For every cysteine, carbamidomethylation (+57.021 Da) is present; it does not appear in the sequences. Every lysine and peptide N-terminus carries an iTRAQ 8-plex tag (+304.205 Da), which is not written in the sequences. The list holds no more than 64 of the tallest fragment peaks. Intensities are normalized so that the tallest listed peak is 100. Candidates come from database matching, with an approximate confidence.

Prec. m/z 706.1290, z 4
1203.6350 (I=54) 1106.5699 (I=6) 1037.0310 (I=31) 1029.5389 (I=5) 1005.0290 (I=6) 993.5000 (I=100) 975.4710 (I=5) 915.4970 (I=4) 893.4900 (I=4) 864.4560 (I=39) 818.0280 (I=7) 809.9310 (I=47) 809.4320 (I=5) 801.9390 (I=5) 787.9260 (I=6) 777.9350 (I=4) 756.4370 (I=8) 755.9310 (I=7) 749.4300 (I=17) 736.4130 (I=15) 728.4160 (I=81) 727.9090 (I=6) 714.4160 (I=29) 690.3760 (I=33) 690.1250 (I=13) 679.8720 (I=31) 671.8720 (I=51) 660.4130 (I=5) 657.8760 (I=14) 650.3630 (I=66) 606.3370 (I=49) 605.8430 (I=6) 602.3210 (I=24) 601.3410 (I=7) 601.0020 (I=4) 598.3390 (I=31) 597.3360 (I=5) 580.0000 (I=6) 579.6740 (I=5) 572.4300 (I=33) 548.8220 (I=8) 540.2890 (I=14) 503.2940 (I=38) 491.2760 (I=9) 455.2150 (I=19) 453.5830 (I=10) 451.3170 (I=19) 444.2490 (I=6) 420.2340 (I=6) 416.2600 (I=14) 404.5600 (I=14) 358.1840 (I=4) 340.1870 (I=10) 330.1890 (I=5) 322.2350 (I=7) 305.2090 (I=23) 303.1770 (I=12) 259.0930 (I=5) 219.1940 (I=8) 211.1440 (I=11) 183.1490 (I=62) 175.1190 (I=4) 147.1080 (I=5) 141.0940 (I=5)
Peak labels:
- y1, 175.1190
- int PI-CO, 183.1490
- int PI, 211.1440
- y3, 303.1770
- int PIE, 340.1870
- y4, 416.2600
- b1, 420.2340
- int PIED, 455.2150
- y5, 503.2940
- b5^2, 598.3390
- y11^2, 602.3210
- y6, 650.3630
- b6^2, 671.8720
- b7^2, 728.4160
- y7, 749.4300
- b8^2, 809.9310
- y8, 864.4560
- y9, 993.5000
- b12^2, 1037.0310
- y10, 1106.5699
- y11, 1203.6350
Leading candidate: DLDKDFLM[+31.9898]PIEDVFSIAGR, 90%
Molecular formula: C112[13C]14H201N29[15N]2O39S
Intensity explained: 61%
Backbone bonds with an ion: 14 of 18
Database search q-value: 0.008
Order not shown by the fragments: L2-D5, A17-G18

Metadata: Sample: Phaeodactylum tricornutum. Experimental condition: material: cells. Proteins were subjected to digestion with trypsin. Spectra from LTQ Orbitrap Velos.